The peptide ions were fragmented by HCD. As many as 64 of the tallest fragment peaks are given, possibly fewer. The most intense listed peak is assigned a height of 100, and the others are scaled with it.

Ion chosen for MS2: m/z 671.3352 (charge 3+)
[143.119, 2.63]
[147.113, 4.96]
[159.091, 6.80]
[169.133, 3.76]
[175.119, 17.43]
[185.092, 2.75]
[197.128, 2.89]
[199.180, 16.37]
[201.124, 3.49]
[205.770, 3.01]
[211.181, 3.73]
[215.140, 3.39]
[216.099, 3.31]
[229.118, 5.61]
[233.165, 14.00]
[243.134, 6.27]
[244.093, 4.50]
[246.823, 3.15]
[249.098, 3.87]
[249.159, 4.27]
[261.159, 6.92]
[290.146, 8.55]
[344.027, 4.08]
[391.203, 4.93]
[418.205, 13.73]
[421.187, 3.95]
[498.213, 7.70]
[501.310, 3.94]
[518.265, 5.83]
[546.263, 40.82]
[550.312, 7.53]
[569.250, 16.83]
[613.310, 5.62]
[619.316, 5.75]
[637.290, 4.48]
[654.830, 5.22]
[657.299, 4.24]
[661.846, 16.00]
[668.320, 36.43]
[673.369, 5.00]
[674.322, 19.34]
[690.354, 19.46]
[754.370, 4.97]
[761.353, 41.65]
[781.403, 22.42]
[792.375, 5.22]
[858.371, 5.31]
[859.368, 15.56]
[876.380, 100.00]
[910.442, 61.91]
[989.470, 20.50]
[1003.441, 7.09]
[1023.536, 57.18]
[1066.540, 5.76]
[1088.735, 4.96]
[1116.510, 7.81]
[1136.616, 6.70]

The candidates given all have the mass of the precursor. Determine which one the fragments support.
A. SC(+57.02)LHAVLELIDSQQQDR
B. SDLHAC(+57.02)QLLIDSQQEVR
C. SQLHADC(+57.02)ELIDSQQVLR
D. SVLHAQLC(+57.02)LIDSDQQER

Choice A, SC(+57.02)LHAVLELIDSQQQDR.

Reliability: 0.99
Assigned peaks: y1 175.119, int ID-CO 201.124, int LE-CO 215.140, int SQ 216.099, int ID 229.118, int LE 243.134, int QD 244.093, y2 290.146, b7++ 391.203, y3 418.205, b4 498.213, y4 546.263, b5 569.250, y5-NH3 657.299, b6 668.320, y5 674.322, y6 761.353, b7 781.403, y7-H2O 858.371, y7 876.380, b8 910.442, y8 989.470, b9 1023.536, b10 1136.616